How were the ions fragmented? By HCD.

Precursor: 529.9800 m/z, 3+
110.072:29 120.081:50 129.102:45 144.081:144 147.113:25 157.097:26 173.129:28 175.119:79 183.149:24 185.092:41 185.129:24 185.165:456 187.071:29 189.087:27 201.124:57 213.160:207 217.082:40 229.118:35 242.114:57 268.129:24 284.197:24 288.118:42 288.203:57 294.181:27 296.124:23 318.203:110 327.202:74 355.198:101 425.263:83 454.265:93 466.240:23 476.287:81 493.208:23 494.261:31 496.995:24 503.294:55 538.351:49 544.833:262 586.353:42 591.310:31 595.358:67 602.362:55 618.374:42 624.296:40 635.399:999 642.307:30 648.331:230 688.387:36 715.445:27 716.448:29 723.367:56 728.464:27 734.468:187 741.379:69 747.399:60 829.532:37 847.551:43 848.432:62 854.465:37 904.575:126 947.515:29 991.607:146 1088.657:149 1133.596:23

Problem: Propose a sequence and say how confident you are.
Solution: {"VLADTPSGLVPLHLR": "99%"}

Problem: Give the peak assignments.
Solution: imm H (110.072), internal PS-CO (157.097), y1 (175.119), internal PS (185.092), internal LA (185.129), a2 (185.165), internal AD (187.071), internal DT-CO (189.087), b2 (213.160), internal DT (217.082), internal PSG (242.114), b3 (284.197), internal ADT (288.118), y2 (288.203), y5(2+) (318.203), internal PSGL (355.198), y3 (425.263), internal PSGLV (454.265), y4 (538.351), y10(2+) (544.833), y11-H2O(2+) (586.353), y11(2+) (595.358), y5-NH3 (618.374), y5 (635.399), y13(2+) (688.387), b8-H2O (723.367), y6 (734.468), b8 (741.379), y7 (847.551), b9 (854.465), y8 (904.575), y9 (991.607), y10 (1088.657)

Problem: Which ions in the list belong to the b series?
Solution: b2, b3, b8 and b9.

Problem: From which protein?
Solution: SWI/SNF complex subunit SMARCC1 (SMARCC1, Q92922), residues 558 to 572.